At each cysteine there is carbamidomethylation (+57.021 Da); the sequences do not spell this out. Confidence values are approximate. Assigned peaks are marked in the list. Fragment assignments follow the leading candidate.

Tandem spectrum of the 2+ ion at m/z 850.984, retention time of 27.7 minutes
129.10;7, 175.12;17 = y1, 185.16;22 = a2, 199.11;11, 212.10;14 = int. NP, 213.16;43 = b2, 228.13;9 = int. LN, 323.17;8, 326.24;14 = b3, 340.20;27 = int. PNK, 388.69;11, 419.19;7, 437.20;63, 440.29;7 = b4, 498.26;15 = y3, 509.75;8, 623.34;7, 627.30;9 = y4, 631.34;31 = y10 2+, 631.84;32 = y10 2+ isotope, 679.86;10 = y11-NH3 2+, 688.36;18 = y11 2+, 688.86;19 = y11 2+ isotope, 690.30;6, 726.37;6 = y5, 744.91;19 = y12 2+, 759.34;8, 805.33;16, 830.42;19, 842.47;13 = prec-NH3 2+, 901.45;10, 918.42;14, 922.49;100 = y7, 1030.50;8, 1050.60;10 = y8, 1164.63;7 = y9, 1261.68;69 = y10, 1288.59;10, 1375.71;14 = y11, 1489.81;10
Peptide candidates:
1. IVLNPNKPVVEWHR [0.99]
Mods: none
Backbone bonds with an ion: 10 of 13
From protein: ADP-dependent glucokinase (ADPGK, Q9BRR6)
Neutral mass: 1699.953 Da

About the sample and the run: The sample under study is from Homo sapiens. The sample: run type: fraction series; strain: Hep3B; material: cells; health: hepatocellular carcinoma; method: Q Exactive, data-dependent LC-MS/MS; fraction: fraction 15. Note that fragmentation was by HCD.